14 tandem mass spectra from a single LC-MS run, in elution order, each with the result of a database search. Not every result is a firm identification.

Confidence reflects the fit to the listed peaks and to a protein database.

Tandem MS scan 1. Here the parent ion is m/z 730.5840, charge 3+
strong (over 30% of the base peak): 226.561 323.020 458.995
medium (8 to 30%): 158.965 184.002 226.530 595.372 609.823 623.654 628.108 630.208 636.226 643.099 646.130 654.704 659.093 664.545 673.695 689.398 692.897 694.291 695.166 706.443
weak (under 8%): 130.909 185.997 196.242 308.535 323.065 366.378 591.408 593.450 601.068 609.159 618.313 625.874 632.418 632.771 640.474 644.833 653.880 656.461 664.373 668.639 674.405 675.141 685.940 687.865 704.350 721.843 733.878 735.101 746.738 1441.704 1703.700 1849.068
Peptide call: unknown

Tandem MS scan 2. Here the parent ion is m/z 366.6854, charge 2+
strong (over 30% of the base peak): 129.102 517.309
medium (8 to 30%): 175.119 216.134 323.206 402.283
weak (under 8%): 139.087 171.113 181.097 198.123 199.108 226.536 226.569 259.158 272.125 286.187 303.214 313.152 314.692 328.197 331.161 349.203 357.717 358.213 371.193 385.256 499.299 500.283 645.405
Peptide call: no peptide assigned

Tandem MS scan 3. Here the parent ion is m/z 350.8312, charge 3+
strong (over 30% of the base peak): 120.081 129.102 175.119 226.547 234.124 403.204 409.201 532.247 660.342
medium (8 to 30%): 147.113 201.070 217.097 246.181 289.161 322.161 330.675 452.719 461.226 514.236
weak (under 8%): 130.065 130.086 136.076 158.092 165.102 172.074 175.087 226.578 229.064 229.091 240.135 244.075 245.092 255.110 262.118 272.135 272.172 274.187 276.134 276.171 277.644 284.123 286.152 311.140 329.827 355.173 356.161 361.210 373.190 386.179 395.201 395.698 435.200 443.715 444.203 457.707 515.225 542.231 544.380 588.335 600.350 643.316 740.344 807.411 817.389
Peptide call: no confident match

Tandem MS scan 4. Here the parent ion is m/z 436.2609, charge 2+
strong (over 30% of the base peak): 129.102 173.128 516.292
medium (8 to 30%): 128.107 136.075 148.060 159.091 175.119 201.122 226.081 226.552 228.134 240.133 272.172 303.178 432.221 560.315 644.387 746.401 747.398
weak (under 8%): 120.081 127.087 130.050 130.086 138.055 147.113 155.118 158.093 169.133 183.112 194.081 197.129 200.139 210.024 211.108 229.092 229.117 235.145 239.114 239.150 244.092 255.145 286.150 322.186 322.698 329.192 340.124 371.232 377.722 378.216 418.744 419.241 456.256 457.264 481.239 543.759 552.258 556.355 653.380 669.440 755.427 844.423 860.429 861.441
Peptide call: VQKPFPR, 0.80; anything else, 0.20
Peak assignments:
175.119	y1
272.172	y2
419.241	y3
516.292	y4
644.387	y5
322.698	y5++
228.134	b2
158.093	y1-NH3
255.145	y2-NH3
378.216	y6-NH3++
211.108	b2-NH3
200.139	a2
120.081	F immonium

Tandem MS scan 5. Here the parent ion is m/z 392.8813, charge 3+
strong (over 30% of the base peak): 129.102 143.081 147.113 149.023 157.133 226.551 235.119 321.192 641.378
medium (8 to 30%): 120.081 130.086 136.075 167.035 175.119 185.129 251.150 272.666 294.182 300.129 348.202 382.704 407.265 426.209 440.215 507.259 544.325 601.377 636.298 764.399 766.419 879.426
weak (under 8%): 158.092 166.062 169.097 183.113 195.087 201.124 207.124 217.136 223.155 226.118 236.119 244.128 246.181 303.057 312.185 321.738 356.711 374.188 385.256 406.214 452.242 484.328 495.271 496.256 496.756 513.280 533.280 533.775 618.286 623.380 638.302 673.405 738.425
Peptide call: no confident match

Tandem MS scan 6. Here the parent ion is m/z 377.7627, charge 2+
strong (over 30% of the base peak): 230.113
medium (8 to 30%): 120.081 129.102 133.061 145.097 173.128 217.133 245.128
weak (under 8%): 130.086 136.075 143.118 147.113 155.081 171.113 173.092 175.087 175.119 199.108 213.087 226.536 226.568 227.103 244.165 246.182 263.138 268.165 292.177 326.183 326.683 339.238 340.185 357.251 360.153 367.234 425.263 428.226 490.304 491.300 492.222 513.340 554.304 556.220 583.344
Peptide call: unidentified

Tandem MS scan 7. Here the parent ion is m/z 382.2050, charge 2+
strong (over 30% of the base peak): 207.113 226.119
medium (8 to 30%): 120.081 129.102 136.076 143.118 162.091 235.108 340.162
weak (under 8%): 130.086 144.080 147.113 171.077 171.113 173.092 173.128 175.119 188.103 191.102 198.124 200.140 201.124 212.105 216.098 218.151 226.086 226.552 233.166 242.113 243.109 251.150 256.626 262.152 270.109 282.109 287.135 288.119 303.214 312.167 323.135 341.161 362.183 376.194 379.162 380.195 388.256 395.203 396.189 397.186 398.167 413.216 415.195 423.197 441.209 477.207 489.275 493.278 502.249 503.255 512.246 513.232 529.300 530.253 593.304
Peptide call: no reliable match

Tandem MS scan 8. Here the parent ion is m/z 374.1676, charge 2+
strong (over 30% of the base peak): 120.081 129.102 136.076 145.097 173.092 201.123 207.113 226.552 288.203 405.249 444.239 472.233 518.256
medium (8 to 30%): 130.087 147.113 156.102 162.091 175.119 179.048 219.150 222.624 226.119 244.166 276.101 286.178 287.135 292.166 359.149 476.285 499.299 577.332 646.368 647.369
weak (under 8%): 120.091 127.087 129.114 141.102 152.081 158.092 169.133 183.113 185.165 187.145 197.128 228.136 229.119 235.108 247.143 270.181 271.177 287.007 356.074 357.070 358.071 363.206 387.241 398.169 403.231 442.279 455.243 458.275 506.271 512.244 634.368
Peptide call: unassigned

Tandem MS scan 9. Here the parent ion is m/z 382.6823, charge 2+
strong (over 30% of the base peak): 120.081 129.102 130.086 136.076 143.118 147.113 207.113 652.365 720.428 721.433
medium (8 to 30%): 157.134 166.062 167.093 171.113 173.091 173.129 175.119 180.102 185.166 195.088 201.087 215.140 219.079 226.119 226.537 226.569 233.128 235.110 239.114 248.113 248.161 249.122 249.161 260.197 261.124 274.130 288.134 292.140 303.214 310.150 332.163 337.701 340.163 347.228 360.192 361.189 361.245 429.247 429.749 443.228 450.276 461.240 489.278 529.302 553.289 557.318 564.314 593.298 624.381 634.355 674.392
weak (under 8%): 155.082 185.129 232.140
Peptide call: no confident match

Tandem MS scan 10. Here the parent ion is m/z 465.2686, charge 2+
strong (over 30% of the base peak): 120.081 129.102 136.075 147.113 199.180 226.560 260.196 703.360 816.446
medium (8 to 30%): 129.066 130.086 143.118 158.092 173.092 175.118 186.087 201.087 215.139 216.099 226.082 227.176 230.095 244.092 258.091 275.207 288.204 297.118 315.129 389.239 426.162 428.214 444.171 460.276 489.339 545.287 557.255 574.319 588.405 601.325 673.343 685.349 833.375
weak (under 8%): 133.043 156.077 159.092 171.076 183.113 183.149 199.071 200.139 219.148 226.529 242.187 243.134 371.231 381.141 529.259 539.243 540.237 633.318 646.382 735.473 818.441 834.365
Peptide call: ILENAEIK, 0.99
Molecular formula: C41H72N10O14
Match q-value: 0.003
Protein: S-layer protein (Ferpe_0956, H9UC23)
Peak assignments:
147.113	y1
260.196	y2
389.239	y3
460.276	y4
574.319	y5
703.360	y6
816.446	y7
227.176	b2
129.102	y1-H2O
130.086	y1-NH3
242.187	y2-H2O
371.231	y3-H2O
685.349	y6-H2O
199.180	a2
297.118	int. ENA-H2O
315.129	int. ENA
428.214	int. LENA
444.171	int. ENAE

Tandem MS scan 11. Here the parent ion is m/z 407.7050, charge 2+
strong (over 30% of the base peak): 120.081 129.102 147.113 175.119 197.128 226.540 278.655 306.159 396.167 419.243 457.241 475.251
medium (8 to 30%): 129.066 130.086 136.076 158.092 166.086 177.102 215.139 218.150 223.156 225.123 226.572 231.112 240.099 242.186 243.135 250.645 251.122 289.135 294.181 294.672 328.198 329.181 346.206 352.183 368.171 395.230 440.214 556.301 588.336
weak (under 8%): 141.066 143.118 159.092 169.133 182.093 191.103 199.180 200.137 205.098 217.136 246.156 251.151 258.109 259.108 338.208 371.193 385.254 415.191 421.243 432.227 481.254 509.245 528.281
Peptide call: unidentified

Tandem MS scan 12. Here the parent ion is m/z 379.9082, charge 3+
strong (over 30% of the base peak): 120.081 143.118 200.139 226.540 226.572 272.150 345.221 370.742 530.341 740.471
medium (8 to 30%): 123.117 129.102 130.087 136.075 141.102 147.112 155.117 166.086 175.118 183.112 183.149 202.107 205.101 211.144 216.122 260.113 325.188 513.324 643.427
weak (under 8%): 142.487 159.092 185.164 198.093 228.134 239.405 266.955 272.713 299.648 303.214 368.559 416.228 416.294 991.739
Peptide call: none found

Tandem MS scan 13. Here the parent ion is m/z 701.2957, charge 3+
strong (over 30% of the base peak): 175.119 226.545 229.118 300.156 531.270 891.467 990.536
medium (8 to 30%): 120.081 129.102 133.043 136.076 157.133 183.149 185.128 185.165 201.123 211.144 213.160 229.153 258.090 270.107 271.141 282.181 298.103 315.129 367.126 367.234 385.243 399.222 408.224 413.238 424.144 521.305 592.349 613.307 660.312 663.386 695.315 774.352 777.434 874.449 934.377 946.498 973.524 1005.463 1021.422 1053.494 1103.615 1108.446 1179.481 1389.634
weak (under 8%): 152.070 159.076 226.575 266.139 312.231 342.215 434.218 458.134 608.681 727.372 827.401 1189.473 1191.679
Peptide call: unidentified
Several fragments fit a peptide of similar m/z: LDAIVNNAAIGGFK [z=2] - b2 229.118, b3 300.156, y4 408.224, b4 413.238, y5 521.305, y6 592.349, y7 663.386, y9 891.467, y10 990.536, y11 1103.615

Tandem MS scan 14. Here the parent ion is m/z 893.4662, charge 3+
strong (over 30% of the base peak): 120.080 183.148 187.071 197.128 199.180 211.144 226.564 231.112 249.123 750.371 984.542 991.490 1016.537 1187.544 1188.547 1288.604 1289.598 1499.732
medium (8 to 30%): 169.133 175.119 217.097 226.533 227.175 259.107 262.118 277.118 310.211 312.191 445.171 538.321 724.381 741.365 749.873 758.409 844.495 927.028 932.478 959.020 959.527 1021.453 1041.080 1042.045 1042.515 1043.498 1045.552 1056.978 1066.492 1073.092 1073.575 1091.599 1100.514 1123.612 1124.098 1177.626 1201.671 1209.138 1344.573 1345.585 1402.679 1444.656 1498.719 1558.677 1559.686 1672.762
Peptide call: no reliable match

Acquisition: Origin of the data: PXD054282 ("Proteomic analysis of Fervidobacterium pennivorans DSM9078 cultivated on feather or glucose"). The sample is from Fervidobacterium pennivorans DSM 9078. Enzyme used for proteolysis: trypsin. MS used: Orbitrap Exploris 480.